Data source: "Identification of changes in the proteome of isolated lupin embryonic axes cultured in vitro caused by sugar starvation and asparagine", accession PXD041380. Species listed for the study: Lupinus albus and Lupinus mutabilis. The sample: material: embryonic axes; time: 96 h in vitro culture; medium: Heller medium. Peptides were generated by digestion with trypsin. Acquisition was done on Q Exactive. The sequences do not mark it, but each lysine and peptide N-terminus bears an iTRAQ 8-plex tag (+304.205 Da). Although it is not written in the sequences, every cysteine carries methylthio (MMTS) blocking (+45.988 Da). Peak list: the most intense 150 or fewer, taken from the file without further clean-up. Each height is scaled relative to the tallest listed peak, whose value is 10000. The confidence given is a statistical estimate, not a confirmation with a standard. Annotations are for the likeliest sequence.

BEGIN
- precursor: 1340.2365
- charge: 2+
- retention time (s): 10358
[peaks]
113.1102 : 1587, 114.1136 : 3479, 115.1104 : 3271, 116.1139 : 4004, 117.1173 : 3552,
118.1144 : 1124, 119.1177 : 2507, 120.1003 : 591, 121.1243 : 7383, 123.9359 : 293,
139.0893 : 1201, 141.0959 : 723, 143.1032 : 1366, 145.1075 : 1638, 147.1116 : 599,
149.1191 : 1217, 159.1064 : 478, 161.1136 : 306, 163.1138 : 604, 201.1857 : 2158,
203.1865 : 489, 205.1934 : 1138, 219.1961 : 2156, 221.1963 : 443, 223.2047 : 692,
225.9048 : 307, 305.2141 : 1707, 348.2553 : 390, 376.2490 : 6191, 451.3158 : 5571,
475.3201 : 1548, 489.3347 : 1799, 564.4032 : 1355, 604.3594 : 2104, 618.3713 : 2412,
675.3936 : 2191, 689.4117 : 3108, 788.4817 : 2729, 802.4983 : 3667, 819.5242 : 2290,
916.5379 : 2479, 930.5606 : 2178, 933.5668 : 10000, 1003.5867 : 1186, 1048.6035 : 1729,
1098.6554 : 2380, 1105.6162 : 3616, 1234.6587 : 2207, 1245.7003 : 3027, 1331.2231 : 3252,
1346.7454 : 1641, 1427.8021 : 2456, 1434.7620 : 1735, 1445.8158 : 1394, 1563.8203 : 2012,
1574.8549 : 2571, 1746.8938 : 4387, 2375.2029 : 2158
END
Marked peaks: [(933.5668, "y7"), (376.2490, "b1"), (451.3158, "y1"), (1746.8938, "b14"), (116.1139, "tag reporter"), (802.4983, "y5-17"), (1105.6162, "y9"), (117.1173, "tag reporter"), (114.1136, "tag reporter"), (115.1104, "tag reporter"), (1331.2231, "p-18^2"), (1245.7003, "b9"), (788.4817, "b5"), (1574.8549, "b12"), (119.1177, "tag reporter"), (916.5379, "b6"), (1427.8021, "b11-18"), (1098.6554, "b8-18"), (819.5242, "y5"), (1234.6587, "y10"), (675.3936, "b4"), (604.3594, "b3"), (1563.8203, "y13"), (1434.7620, "y12"), (1048.6035, "y8"), (305.2141, "tag ion"), (1346.7454, "b10"), (113.1102, "tag reporter"), (475.3201, "b2"), (1445.8158, "b11"), (564.4032, "y2"), (118.1144, "tag reporter"), (348.2553, "a1")]
Top hit: AVEAIQSIETVEGN[Deamidated]GGPGTIK
ID confidence: 99%
Modifications: deamidation on N14 | Formula: C102[13C]14H195N29[15N]2O40 | Precursor error: -0.1 ppm | Matched intensity: 72% | Bonds covered: 16 of 20 | Neutral mass: 2678.458 Da